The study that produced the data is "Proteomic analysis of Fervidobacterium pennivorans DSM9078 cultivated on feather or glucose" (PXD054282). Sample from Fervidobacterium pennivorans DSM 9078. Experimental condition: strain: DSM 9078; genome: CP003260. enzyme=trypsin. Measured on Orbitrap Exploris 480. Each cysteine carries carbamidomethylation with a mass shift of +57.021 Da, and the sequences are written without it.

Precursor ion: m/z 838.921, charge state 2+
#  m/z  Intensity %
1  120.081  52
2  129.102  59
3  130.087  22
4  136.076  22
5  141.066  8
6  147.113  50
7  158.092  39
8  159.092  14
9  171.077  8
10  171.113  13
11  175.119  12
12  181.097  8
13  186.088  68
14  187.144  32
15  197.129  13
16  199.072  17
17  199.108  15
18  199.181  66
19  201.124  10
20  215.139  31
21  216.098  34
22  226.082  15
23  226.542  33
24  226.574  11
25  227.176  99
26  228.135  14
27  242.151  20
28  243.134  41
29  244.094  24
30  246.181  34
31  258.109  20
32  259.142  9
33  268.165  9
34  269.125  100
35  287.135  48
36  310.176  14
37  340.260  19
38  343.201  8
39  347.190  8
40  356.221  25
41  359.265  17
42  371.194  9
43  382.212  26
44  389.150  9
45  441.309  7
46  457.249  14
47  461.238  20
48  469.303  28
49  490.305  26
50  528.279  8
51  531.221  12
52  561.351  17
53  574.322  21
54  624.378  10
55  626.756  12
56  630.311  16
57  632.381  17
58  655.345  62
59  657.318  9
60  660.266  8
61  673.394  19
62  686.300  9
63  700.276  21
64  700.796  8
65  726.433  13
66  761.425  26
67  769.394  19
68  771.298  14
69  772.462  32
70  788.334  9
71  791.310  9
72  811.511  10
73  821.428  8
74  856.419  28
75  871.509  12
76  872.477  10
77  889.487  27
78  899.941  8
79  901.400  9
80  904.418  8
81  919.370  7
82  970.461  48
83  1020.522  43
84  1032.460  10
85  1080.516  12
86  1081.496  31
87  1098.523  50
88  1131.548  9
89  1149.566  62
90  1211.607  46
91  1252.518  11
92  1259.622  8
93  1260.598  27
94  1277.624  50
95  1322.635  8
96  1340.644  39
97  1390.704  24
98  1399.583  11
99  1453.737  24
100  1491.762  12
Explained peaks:
147.113 y1
246.181 y2
359.265 y3
490.305 y4
632.381 y6
761.425 y7
889.487 y8
1020.522 y9
1149.566 y10
1277.624 y11
1390.704 y12
1491.762 y13
186.088 b2
287.135 b3
528.279 b5
657.318 b6
129.102 y1-H2O
130.087 y1-NH3
1131.548 y10-H2O
1259.622 y11-H2O
1260.598 y11-NH3
630.311 y11-H2O(2+)
269.125 b3-H2O
382.212 b4-H2O
158.092 a2
259.142 a3
343.201 internal-TLQ
371.194 internal-LQE
389.150 internal-QEM
Proposed sequence: NATLQEMQEAAMIVK
Estimated probability: 0.99
Mods: none; Chemical formula: C70H121N19O24S2; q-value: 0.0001; Protein: Cell division protein FtsZ (ftsZ, H9UAH5); Neutral mass: 1675.827 Da; Order not fixed by the main ion series: N1-A2